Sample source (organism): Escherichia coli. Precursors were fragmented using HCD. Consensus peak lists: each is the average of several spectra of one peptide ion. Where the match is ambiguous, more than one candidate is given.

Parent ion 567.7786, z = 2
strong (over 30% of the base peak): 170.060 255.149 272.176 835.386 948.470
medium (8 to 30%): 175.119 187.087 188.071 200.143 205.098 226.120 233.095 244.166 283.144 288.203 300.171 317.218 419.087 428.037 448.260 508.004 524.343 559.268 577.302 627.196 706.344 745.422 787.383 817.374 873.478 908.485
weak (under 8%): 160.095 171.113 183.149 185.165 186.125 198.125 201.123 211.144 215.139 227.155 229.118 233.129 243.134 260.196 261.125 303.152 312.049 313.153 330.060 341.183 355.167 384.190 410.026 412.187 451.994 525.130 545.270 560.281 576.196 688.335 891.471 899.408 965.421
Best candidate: WLEEEMGIK, almost certain
Molecular formula: C51H79N11O16S
Calculated monoisotopic mass: 1133.5427 Da
Intensity explained: 42%
Order not shown by the fragments: I8-K9
Ions assigned:
| m/z | ion |
|---|---|
| 835.386 | y7 |
| 272.176 | a2 |
| 948.470 | y8 |
| 706.344 | y6 |
| 817.374 | y7-H2O |
| 317.218 | y3 |
| 448.260 | y4 |
| 559.268 | p-NH3(2+) |
| 300.171 | b2 |
| 577.302 | y5 |
| 688.335 | y6-H2O |
| 215.139 | int LE-CO |
| 260.196 | y2 |
| 243.134 | int LE |
| 171.113 | int GI |